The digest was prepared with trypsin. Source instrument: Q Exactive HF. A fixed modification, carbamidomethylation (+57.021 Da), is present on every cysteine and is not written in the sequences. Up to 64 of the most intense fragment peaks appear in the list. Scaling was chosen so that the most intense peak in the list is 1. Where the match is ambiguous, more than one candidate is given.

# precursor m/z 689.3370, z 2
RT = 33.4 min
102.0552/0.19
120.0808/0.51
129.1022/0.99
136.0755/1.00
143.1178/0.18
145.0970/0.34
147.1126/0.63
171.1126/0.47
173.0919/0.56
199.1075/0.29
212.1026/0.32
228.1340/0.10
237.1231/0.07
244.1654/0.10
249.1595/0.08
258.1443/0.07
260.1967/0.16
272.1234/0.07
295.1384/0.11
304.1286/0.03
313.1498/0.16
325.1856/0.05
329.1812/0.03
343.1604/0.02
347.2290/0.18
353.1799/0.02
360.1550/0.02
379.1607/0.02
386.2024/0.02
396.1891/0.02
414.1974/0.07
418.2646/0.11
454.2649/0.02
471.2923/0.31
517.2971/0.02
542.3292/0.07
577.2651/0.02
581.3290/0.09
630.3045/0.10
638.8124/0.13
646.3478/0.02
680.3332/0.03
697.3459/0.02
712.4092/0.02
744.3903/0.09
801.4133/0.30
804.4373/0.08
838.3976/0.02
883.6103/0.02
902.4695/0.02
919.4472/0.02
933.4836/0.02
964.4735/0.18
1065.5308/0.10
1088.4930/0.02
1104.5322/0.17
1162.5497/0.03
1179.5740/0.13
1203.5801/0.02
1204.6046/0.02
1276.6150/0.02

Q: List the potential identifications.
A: TPNTYGYYASLK (very strong)

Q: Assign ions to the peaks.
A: [(147.1126, "y1"), (260.1967, "y2"), (347.2290, "y3"), (418.2646, "y4"), (581.3290, "y5"), (744.3903, "y6"), (801.4133, "y7"), (964.4735, "y8"), (1065.5308, "y9"), (1179.5740, "y10"), (1276.6150, "y11"), (638.8124, "y11 2+"), (199.1075, "b2"), (313.1498, "b3"), (414.1974, "b4"), (577.2651, "b5"), (129.1022, "y1-H2O"), (1162.5497, "y10-NH3"), (630.3045, "y11-NH3 2+"), (295.1384, "b3-H2O"), (396.1891, "b4-H2O"), (171.1126, "a2"), (386.2024, "a4"), (680.3332, "parent-H2O 2+"), (212.1026, "internal-PN"), (379.1607, "internal-NTY"), (136.0755, "imm. Y")]